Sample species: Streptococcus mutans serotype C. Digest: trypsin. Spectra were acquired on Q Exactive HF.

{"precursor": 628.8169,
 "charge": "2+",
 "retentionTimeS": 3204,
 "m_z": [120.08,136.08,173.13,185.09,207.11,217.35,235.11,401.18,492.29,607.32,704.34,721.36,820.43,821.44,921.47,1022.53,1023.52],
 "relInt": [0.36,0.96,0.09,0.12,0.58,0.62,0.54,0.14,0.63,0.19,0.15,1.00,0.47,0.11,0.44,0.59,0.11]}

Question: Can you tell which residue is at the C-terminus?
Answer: R, arginine.

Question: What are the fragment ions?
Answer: 492.29 y4+, 607.32 y5+, 721.36 y6+, 820.43 y7+, 1022.53 y9+, 235.11 b2+, 704.34 y6-NH3+, 207.11 a2+, 120.08 F immonium, 136.08 Y immonium

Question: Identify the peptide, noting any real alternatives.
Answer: YATTVNDGIFR, probability 99%

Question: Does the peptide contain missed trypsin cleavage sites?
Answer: No site was missed.

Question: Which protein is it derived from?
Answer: Formate acetyltransferase (pfl, Q59934), residues 141 to 151.

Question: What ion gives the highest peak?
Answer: m/z 721.36: y6+, the last 6 residues (NDGIFR), charge 1+.